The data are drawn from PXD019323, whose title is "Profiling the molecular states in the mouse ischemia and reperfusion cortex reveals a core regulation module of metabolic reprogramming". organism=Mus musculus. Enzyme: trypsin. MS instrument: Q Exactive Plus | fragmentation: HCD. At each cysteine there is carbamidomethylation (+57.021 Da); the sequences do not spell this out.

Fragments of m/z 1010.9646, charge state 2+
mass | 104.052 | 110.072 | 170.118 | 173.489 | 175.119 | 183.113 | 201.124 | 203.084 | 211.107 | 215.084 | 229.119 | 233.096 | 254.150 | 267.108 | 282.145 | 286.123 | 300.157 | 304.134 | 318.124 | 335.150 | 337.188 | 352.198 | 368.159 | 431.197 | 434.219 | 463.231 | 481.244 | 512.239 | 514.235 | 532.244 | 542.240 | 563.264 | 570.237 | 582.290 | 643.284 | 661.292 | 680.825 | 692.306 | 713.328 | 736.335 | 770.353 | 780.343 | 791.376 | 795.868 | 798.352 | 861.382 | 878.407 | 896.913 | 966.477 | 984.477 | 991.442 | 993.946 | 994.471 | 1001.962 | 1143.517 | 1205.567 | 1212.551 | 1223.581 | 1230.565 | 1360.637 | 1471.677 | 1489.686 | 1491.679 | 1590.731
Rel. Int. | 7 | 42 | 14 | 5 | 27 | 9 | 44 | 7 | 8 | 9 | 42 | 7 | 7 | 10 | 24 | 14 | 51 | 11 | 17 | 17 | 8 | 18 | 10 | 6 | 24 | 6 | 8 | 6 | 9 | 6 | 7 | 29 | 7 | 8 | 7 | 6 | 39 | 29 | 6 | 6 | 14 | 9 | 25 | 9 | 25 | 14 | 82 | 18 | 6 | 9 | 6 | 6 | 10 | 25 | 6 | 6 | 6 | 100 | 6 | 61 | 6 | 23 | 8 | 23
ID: EVAMTEHK[+86.0368]MSVEEVCR
Certainty: 90%
Formula: C82H137N23O30S3; Calculated mass: 2019.9064 Da; Precursor error: +4.1 ppm; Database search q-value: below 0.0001; Protein match: Sodium/potassium-transporting ATPase subunit alpha-3 (Atp1a3, Q6PIC6); Measured neutral mass: 2019.915 Da
Interpreted peaks:
mz,ion
104.052,Imm-M
110.072,Imm-H
175.119,y1
201.124,a2
203.084,internal-AM
211.107,b2-H2O
215.084,internal-MT-H2O
229.119,b2
233.096,internal-MT
267.108,internal-EH
282.145,b3-H2O
286.123,internal-AMT-H2O
300.157,b3
304.134,internal-AMT
318.124,y2-NH3
335.150,y2
352.198,internal-HK[+86.0368]
368.159,internal-TEH
431.197,b4
434.219,y3
463.231,internal-EHK[+86.0368]-H2O
481.244,internal-EHK[+86.0368]
514.235,b5-H2O
532.244,b5
563.264,y4
582.290,internal-TEHK[+86.0368]
643.284,b6-H2O
661.292,b6
680.825,y10 2+
692.306,y5
736.335,y11-H2O 2+
770.353,a7
780.343,b7-H2O
791.376,y6
795.868,y12 2+
798.352,b7
861.382,y13 2+
878.407,y7
896.913,y14 2+
991.442,y8-H2O
994.471,b8-H2O
1001.962,precursor-H2O 2+
1143.517,b9
1205.567,y9-H2O
1212.551,b10-H2O
1223.581,y9
1230.565,b10
1360.637,y10
1471.677,y11-H2O
1489.686,y11
1590.731,y12